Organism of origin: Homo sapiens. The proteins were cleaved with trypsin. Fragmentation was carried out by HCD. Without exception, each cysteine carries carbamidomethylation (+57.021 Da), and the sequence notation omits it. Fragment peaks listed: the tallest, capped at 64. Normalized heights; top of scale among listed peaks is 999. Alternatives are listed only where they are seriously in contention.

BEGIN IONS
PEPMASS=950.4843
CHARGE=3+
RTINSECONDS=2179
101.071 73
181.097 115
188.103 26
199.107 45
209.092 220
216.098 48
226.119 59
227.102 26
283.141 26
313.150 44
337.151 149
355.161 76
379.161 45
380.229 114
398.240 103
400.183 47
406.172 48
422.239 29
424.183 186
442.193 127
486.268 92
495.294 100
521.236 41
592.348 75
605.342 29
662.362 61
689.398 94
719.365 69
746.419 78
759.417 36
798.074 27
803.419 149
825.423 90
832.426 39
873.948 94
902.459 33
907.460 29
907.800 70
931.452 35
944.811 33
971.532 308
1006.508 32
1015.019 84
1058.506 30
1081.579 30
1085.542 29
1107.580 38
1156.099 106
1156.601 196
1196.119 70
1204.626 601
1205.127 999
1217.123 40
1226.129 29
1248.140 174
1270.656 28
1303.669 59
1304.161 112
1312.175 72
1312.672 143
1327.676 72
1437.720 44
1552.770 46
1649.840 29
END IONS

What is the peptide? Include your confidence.
(+42.01)-SPQSPPGKPQGPPPQGGNQPQGPPPPPGK (high)

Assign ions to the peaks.
immonium Q 101.071, internal QS-CO 188.103, a(2) 199.107, b(2)-H2O 209.092, internal QS 216.098, internal PQ 226.119, b(2) 227.102, internal PQG 283.141, internal PQS 313.150, b(3)-H2O 337.151, b(3) 355.161, y(4)-H2O 380.229, y(4) 398.240, b(4)-H2O 424.183, b(4) 442.193, y(10)^2 486.268, y(5) 495.294, b(5)-H2O 521.236, y(6) 592.348, internal PPGKPQ 605.342, y(7) 689.398, y(8) 746.419, y(17)^2 825.423, y(26)^3 832.426, y(18)^2 873.948, y(19)^2 902.459, b(19)-NH3^2 931.452, prec-NH3^3 944.811, y(10) 971.532, y(21)-NH3^2 1006.508, y(21)^2 1015.019, b(11)-H2O 1085.542, y(23)^2 1107.580, y(24)^2 1156.099, y(24)^2 iso1 1156.601, y(25)-NH3^2 1196.119, y(25)^2 1204.626, y(25)^2 iso1 1205.127, y(26)^2 1248.140, y(13) 1270.656, y(27)-NH3^2 1303.669, y(27)-NH3^2 iso1 1304.161, y(27)^2 1312.175, y(27)^2 iso1 1312.672, y(14) 1327.676, y(17) 1649.840